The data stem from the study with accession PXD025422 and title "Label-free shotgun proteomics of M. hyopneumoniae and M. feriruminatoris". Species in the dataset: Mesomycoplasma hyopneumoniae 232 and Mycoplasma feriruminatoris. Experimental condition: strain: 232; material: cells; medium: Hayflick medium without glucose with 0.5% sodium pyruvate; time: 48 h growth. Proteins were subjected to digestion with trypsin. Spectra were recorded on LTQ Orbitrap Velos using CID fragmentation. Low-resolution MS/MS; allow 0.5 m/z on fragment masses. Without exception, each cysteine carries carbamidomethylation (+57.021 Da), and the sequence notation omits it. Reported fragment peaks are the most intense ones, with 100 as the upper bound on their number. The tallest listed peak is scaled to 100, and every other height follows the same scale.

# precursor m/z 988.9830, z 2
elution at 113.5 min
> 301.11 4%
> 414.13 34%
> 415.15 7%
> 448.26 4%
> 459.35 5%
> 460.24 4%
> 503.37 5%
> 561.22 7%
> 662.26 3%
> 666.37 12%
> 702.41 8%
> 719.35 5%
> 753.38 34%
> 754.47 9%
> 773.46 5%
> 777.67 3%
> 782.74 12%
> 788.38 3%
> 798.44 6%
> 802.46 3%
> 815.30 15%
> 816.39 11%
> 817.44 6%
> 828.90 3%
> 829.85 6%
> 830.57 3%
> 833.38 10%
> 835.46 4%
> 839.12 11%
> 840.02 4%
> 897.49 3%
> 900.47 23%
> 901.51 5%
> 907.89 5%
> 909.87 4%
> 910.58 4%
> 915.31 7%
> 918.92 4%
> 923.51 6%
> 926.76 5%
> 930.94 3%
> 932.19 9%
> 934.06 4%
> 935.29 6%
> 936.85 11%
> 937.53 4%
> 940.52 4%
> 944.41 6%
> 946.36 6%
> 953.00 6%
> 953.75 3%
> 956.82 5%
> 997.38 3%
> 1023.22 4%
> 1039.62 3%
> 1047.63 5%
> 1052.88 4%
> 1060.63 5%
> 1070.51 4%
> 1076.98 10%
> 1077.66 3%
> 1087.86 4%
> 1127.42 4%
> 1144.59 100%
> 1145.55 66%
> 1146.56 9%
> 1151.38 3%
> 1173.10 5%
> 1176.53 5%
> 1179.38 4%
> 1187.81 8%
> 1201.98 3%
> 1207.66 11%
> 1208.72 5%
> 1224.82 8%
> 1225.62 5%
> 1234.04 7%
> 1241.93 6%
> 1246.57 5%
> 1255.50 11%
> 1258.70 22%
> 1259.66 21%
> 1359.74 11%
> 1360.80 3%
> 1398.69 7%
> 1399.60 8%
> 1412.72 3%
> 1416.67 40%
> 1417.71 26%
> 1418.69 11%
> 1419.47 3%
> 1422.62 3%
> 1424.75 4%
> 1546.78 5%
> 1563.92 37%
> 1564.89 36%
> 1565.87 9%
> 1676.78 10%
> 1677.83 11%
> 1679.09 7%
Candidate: NWIFGTNPFFSYENIK
P(correct): 99%
Formula: C96H129N21O25
Monoisotopic mass: 1975.9468 Da
Share of listed intensity explained: 66%
Bonds covered: 12 of 15
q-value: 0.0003
Neutral mass: 1975.951 Da
Residues whose order the peaks leave open: E13-K16
Ions assigned:
m/z 301.11: b2
m/z 414.13: b3
m/z 415.15: b3 isotope
m/z 503.37: y4
m/z 561.22: b4
m/z 666.37: y5
m/z 702.41: b6-NH3
m/z 719.35: b6
m/z 753.38: y6
m/z 754.47: y6 isotope
m/z 782.74: y13++
m/z 815.30: b7-H2O
m/z 833.38: b7
m/z 839.12: y14++
m/z 900.47: y7
m/z 901.51: y7 isotope
m/z 932.19: y15++
m/z 1047.63: y8
m/z 1077.66: b9
m/z 1144.59: y9
m/z 1145.55: y9 isotope
m/z 1207.66: b10-NH3
m/z 1208.72: b10-NH3 isotope
m/z 1258.70: y10
m/z 1259.66: y10 isotope
m/z 1359.74: y11
m/z 1360.80: y11 isotope
m/z 1398.69: y12-H2O
m/z 1399.60: y12-NH3
m/z 1416.67: y12
m/z 1417.71: y12 isotope
m/z 1546.78: y13-NH3
m/z 1563.92: y13
m/z 1564.89: y13 isotope
m/z 1676.78: y14
m/z 1677.83: y14 isotope